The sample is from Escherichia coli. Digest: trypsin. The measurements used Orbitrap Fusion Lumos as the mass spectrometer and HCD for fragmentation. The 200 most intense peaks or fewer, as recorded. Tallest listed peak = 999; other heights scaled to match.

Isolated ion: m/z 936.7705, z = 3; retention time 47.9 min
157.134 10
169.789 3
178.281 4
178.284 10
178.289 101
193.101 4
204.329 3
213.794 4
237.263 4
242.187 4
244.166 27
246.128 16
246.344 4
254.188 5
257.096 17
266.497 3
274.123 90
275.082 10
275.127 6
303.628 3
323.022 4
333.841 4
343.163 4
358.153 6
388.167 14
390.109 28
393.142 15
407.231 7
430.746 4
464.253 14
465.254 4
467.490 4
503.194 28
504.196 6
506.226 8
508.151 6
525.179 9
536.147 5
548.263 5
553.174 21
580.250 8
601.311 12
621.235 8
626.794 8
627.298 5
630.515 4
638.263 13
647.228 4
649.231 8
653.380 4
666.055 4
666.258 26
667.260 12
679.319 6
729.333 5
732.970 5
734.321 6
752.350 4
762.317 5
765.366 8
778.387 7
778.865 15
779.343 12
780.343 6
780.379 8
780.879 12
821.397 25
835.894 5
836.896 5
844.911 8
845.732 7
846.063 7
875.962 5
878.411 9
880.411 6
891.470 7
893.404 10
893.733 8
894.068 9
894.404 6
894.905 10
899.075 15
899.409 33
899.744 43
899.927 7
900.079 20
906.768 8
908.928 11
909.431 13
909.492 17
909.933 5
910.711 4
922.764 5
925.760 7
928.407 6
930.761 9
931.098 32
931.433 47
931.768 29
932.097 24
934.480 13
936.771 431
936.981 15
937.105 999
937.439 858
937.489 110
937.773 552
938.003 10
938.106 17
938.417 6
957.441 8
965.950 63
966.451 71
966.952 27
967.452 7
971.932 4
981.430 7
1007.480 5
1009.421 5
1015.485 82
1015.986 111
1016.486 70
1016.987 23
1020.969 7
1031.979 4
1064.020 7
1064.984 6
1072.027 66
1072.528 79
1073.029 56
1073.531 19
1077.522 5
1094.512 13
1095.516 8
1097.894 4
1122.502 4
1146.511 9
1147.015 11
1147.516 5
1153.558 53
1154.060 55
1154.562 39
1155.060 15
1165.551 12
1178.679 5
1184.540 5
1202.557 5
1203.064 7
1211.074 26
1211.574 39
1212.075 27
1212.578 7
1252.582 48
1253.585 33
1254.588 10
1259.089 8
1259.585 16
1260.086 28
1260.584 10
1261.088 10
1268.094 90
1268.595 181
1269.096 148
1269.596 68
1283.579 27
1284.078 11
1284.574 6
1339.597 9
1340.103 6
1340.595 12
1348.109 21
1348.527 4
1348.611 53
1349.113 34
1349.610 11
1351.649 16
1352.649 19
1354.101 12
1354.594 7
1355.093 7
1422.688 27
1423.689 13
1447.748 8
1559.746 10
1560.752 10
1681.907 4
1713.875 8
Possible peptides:
1. IC(+57.02)NDYIVNEQHAVSAC(+57.02)LGYHGYPK	near certain, 99%
Modifications: carbamidomethylation on C2 and carbamidomethylation on C16 | Mass error: +3.6 ppm | Share of listed intensity explained: 88% | Bonds covered: 20 of 23 | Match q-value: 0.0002 | Protein: Methionine aminopeptidase (map, P0AE20) | Taxon: Escherichia coli | Measured neutral mass: 2807.290 Da
Ion assignments:
m/z 244.166: y2
m/z 407.231: y3
m/z 464.253: y4
m/z 601.311: y5
m/z 821.397: y7
m/z 934.480: y8
m/z 1094.512: y9
m/z 1165.551: y10
m/z 1252.582: y11
m/z 626.794: y11^2
m/z 1351.649: y12
m/z 1422.688: y13
m/z 1559.746: y14
m/z 780.379: y14^2
m/z 908.928: y16^2
m/z 965.950: y17^2
m/z 1015.485: y18^2
m/z 1072.027: y19^2
m/z 1153.558: y20^2
m/z 1211.074: y21^2
m/z 1268.094: y22^2
m/z 845.732: y22^3
m/z 1348.109: y23^2
m/z 899.075: y23^3
m/z 274.123: b2
m/z 388.167: b3
m/z 503.194: b4
m/z 666.258: b5
m/z 779.343: b6
m/z 878.411: b7
m/z 729.333: b12^2
m/z 778.865: b13^2
m/z 835.894: y15-NH3^2
m/z 899.927: y16-H2O^2
m/z 957.441: y17-NH3^2
m/z 1202.557: y21-NH3^2
m/z 1259.089: y22-H2O^2
m/z 1259.585: y22-NH3^2
m/z 1339.597: y23-NH3^2
m/z 649.231: b5-NH3
m/z 762.317: b6-NH3
m/z 246.128: a2
m/z 638.263: a5
m/z 930.761: precursor-H2O^3
m/z 931.098: precursor-NH3^3
m/z 936.771: precursor^3
m/z 275.082: internal C(+57.02)N
m/z 343.163: internal VNE
m/z 358.153: internal GYH
m/z 390.109: internal C(+57.02)ND
m/z 393.142: internal NDY
m/z 506.226: internal NDYI
m/z 553.174: internal C(+57.02)NDY
m/z 275.127: b2+i
m/z 465.254: y4+i
m/z 504.196: b4+i
m/z 627.298: y11^2+i
m/z 667.260: b5+i
m/z 780.343: b6+i
m/z 780.879: y14^2+i
m/z 846.063: y22^3+i
m/z 899.409: y23^3+i
m/z 899.744: y23^3+2i
m/z 900.079: y23^3+3i
m/z 909.431: y16^2+i
m/z 909.933: y16^2+2i
m/z 931.433: precursor-NH3^3+i
m/z 931.768: precursor-NH3^3+2i
m/z 932.097: precursor-NH3^3+3i
m/z 937.105: precursor^3+i
m/z 937.439: precursor^3+2i
m/z 937.773: precursor^3+3i
m/z 966.451: y17^2+i
m/z 966.952: y17^2+2i
m/z 967.452: y17^2+3i
m/z 1015.986: y18^2+i
m/z 1016.486: y18^2+2i
m/z 1016.987: y18^2+3i
m/z 1072.528: y19^2+i
m/z 1073.029: y19^2+2i
m/z 1073.531: y19^2+3i
m/z 1095.516: y9+i
m/z 1154.060: y20^2+i
m/z 1154.562: y20^2+2i
m/z 1155.060: y20^2+3i
m/z 1203.064: y21-NH3^2+i
m/z 1211.574: y21^2+i
m/z 1212.075: y21^2+2i
m/z 1212.578: y21^2+3i
m/z 1253.585: y11+i
m/z 1254.588: y11+2i
m/z 1260.086: y22-NH3^2+i
m/z 1260.584: y22-NH3^2+2i
m/z 1261.088: y22-NH3^2+3i
m/z 1268.595: y22^2+i
m/z 1269.096: y22^2+2i
m/z 1269.596: y22^2+3i
m/z 1340.103: y23-NH3^2+i
m/z 1340.595: y23-NH3^2+2i
m/z 1348.611: y23^2+i
m/z 1349.113: y23^2+2i
m/z 1349.610: y23^2+3i
m/z 1352.649: y12+i
m/z 1423.689: y13+i
m/z 1560.752: y14+i